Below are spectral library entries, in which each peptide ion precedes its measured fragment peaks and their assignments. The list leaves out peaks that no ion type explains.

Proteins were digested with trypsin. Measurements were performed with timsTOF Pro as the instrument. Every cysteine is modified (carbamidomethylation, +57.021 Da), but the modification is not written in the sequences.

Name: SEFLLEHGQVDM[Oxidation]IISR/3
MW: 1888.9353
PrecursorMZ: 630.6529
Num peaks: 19
217.082 10 b2
488.322 7 y4
517.776 13 y9^2
624.646 7 parent-H2O^3
628.292 7 b11^2
635.353 16 y5
642.306 10 y11-NH3^2
650.806 31 y11^2
686.379 21 y6-CH4SO
750.376 12 y6
805.430 33 y14-CH4SO^2
837.427 100 y14^2
849.459 16 y7
901.939 10 y15^2
1041.486 9 b9
1107.584 17 y10-CH4SO
1413.704 74 y12
1526.780 54 y13
1655.862 27 y14-H2O
Reliability: 99%

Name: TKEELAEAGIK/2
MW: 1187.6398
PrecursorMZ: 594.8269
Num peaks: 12
230.153 12 b2
359.190 17 b3
499.288 10 y5-H2O
517.296 16 y5
585.817 16 parent-H2O^2
588.327 40 y6
601.315 19 b5
701.420 27 y7
872.443 8 b8
942.484 22 y9-NH3
959.502 68 y9
1188.644 100 parent
Reliability: 99%

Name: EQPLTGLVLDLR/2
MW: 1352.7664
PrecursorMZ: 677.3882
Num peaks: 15
258.112 4 b2
288.202 4 y2
355.159 4 b3
482.292 5 int. PLTGL
539.832 5 y10-H2O^2
603.859 6 y11-H2O^2
615.384 6 y5
728.471 3 y6
739.394 6 b7
767.469 6 y7-H2O
785.486 19 y7
886.524 60 y8
1078.656 3 y10-H2O
1079.643 30 y10-NH3
1096.669 100 y10
Reliability: 99%

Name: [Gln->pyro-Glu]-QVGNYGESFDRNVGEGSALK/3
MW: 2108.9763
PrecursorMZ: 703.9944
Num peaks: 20
354.175 5 a4
382.171 5 b4
475.288 6 y5
517.240 7 a5
545.231 14 b5
573.307 5 y11^2
585.230 3 b6-NH3
643.336 3 y7-H2O
661.347 27 y7
725.313 10 b13^2
760.420 5 y8
874.452 7 y9
1030.566 9 y10
1292.656 22 y12
1379.695 36 y13
1490.744 6 y14-H2O
1508.727 30 y14
1547.730 32 y15-H2O
1565.736 100 y15
1728.823 36 y16
Reliability: 99%